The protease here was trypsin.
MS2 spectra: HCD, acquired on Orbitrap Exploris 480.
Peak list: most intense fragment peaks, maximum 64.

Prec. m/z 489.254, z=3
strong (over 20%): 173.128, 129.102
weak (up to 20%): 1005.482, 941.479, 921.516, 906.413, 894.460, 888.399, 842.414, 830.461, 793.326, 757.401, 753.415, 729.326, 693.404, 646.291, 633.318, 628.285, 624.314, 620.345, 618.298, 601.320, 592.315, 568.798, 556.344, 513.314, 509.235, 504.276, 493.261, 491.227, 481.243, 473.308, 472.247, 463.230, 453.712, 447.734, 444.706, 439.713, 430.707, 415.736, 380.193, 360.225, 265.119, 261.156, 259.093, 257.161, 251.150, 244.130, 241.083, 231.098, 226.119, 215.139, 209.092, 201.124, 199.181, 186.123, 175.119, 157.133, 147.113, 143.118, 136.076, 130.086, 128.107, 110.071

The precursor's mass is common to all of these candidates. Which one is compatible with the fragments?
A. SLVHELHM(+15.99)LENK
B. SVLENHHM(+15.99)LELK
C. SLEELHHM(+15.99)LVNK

It's C: SLEELHHM(+15.99)LVNK. b and y ions matched: 4 for A, 1 for B and 12 for C.

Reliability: firm
Ion assignments: y1 +K at 147.113; y2 +N at 261.156; y3 +V at 360.225; y4 +L at 473.308; y5 +M(+15.99) at 620.345; y6 +H at 757.401; y7 +H at 894.460; y7^2+ at 447.734; y8^2+ +L at 504.276; y9^2+ +E at 568.798; y10^2+ +E at 633.318; b2 +SL at 201.124; y1-H2O at 129.102; y1-NH3 at 130.086; y2-NH3 at 244.130; y5-CH4SO at 556.344; y6-CH4SO at 693.404; y7-CH4SO at 830.461; y7-CH4SO^2+ at 415.736; y10-CH4SO^2+ at 601.320; y10-H2O^2+ at 624.314; a2 at 173.128; internal EE-CO at 231.098; internal EE-H2O at 241.083; internal LH at 251.150; internal EE at 259.093; internal ELH at 380.193; internal EELH at 509.235; imm H at 110.071